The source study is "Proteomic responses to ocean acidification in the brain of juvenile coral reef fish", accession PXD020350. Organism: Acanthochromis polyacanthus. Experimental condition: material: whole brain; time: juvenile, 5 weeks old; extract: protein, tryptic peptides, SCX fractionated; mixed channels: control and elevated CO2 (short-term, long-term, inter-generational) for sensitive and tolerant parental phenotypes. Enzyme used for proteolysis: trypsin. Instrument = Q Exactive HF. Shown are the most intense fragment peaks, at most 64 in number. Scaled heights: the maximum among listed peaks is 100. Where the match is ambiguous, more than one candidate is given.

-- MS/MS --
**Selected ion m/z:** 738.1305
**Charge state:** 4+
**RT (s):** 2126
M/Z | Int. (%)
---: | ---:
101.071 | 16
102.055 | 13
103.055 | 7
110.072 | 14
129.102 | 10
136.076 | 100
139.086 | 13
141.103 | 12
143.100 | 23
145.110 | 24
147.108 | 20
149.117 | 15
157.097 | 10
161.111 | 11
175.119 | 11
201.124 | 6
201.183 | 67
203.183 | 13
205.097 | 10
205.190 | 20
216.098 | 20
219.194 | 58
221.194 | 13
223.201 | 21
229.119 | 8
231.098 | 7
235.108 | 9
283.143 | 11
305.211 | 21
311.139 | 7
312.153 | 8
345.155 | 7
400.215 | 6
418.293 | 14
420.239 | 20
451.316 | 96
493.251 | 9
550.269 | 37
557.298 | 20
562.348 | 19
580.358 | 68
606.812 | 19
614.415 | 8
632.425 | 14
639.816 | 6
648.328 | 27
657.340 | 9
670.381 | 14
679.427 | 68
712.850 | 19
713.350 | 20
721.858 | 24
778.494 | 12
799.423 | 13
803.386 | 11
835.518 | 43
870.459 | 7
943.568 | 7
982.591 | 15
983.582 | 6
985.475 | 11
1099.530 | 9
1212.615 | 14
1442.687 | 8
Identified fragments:
101.071: immonium Q
102.055: immonium E
110.072: immonium H
129.102: int. GV-CO
136.076: immonium Y
157.097: int. GV
201.124: int. VE-CO
205.097: int. FG
216.098: int. SQ
229.119: int. VE
231.098: int. TE
235.108: int. FS
283.143: int. YF-CO
305.211: tag ion
311.139: int. YF
400.215: b4++
420.239: b1+
451.316: y1+
493.251: b6++
550.269: b7++
557.298: b2+
562.348: y2-H2O+
580.358: y2+
606.812: b8++
648.328: b9-H2O++
657.340: b9++
670.381: b3+
679.427: y3+
712.850: b10-H2O++
713.350: b10-NH3++
721.858: b10++
778.494: y4+
799.423: b4+
803.386: b11++
835.518: y5+
870.459: b5+
982.591: y6+
985.475: b6+
1099.530: b7+
1212.615: b8+
1442.687: b10+
Proposed peptide: [iTRAQ8plex]-DHIEADNLTEYFSQFGVVEK[iTRAQ8plex]
Certainty: 99%
Could also be: none
Modifications: an iTRAQ 8-plex tag on the N-terminus and an iTRAQ 8-plex tag on K20
Precursor error: -3.0 ppm
Intensity explained: 69%
Bonds covered: 17 of 19
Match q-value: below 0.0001
Protein's organism: Acanthochromis polyacanthus
Measured neutral mass: 2948.493 Da
Residues whose order the peaks leave open: F12-Q14